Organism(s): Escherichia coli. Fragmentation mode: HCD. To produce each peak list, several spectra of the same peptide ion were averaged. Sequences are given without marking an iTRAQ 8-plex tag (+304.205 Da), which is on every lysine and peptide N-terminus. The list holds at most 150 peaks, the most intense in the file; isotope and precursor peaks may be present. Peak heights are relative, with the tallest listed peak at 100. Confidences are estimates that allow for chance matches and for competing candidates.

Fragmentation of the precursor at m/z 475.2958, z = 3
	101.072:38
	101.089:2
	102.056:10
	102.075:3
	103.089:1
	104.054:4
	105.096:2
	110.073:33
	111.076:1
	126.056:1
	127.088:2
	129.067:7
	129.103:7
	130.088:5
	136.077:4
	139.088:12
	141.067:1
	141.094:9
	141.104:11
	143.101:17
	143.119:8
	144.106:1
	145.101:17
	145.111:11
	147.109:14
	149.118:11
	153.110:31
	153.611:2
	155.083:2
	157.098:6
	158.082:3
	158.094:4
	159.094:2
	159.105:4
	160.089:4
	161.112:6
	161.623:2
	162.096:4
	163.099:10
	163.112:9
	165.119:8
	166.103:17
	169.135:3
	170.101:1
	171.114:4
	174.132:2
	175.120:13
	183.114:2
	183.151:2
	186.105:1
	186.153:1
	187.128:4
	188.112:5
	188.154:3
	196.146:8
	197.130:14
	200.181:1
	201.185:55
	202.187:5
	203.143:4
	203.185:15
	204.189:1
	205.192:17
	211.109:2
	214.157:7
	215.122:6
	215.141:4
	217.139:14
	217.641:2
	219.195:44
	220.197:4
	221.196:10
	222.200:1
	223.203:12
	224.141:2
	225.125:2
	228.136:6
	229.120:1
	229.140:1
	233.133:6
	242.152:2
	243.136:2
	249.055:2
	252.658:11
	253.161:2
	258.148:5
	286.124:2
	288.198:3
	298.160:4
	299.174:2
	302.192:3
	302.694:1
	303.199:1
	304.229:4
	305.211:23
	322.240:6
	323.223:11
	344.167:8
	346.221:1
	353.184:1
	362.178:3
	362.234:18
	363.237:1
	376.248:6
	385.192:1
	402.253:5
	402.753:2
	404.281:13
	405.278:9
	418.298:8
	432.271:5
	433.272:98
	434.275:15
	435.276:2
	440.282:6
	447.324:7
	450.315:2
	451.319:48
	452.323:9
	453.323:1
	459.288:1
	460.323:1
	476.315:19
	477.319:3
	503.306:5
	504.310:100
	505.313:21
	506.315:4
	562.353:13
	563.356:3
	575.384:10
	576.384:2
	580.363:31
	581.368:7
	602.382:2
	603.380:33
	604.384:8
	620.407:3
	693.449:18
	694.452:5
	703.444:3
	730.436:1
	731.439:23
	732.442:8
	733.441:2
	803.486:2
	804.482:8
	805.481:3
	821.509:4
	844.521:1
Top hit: QAVQIEK
Confidence: secure, 99%
Other candidates: nothing close
Modifications: only the fixed ones
Molecular formula: C49[13C]14H110N16[15N]2O18
Matched intensity: 43%
Bond coverage: 6 of 6
Organism: Escherichia coli
Labelled peaks: Q immonium (101.072), E immonium (102.056), Q immonium iso1 (102.075), int AVQ (299.174), cleaved tag (305.211), y4-H2O++ (402.253), y4-H2O++ iso1 (402.753), a1 (405.278), b1 (433.272), b1 iso1 (434.275), b1 iso2 (435.276), y1 (451.319), y1 iso1 (452.323), y1 iso2 (453.323), b2 (504.310), b2 iso1 (505.313), b2 iso2 (506.315), y2-H2O (562.353), y2-H2O iso1 (563.356), a3 (575.384), a3 iso1 (576.384), y2 (580.363), y2 iso1 (581.368), b3 (603.380), b3 iso1 (604.384), y3 (693.449), y3 iso1 (694.452), a4 (703.444), b4 (731.439), b4 iso1 (732.442), b4 iso2 (733.441), y4-H2O (803.486), y4-NH3 (804.482), y4-NH3 iso1 (805.481), y4 (821.509), b5 (844.521)